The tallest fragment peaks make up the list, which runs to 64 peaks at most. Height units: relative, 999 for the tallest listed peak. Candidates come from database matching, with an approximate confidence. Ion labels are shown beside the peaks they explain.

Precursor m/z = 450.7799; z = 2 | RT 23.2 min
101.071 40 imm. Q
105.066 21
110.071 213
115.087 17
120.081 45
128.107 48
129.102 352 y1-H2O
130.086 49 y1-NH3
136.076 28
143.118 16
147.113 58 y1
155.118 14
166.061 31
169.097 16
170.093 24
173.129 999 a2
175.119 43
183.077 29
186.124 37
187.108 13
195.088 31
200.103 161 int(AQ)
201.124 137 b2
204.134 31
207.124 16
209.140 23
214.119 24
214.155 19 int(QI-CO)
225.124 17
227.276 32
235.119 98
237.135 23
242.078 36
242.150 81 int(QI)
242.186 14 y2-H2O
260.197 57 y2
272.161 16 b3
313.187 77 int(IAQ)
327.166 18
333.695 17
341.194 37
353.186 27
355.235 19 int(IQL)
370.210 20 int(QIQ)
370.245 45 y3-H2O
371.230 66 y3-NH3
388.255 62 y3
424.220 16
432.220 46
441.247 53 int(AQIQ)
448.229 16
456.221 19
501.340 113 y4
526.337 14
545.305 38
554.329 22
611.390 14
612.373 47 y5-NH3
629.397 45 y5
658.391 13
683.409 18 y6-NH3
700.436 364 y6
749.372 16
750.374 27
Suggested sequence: SIAQIQLK
Chance of being right: 0.99
Modifications: none
Chemical formula: C40H73N11O12
Error: +1.4 ppm
Intensity explained: 70%
Backbone bonds with an ion: 6 of 7
Neutral mass: 899.545 Da
Peptide ends: one end was not made by the enzyme
Stretches of unproven order: S1-I2

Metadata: Enzyme used for proteolysis: trypsin. Fragmented by HCD.